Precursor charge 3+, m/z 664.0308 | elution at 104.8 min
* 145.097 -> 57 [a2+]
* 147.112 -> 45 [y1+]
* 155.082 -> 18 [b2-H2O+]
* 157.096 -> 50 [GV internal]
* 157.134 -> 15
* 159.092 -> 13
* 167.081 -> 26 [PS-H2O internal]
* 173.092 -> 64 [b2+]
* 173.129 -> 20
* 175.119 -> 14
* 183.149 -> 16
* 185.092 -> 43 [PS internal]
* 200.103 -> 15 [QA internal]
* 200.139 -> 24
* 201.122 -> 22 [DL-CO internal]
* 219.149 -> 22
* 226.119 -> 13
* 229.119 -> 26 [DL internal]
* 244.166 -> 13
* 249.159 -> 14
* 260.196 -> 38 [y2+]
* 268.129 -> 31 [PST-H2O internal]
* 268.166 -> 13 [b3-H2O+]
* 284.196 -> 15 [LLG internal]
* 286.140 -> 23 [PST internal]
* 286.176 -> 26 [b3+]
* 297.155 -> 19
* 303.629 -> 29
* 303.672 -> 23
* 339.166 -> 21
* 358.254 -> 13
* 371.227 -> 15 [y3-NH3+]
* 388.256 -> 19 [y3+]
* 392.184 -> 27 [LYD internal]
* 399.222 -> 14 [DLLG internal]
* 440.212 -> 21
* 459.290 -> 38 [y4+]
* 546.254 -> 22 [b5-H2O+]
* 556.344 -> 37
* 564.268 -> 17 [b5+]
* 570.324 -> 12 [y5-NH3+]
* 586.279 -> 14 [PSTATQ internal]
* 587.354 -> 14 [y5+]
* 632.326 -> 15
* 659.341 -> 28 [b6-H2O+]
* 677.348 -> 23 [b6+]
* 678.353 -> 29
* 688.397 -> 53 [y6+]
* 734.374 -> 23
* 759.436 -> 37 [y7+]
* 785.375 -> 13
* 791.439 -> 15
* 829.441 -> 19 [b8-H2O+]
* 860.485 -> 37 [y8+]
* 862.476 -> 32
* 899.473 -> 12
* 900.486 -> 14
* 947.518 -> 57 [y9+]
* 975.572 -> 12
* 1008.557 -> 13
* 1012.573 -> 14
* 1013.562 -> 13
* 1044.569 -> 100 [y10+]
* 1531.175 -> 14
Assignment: TALYDLLGVPSTATQAQIK (very strong)
Modified residues: none | Molecular formula: C89H148N22O29 | Share of listed intensity explained: 66% | Cleavages seen: 14 of 18 | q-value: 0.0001 | From protein: DnaJ homolog subfamily C member 30, mitochondrial (DNAJC30, Q96LL9) | Protein positions: 48-66 | Measured neutral mass: 1989.071 Da

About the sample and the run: Organisms in this study: Caenorhabditis elegans and Homo sapiens. Proteins were cut into peptides with trypsin. The instrument in this experiment was Q Exactive HF; ions were fragmented by HCD.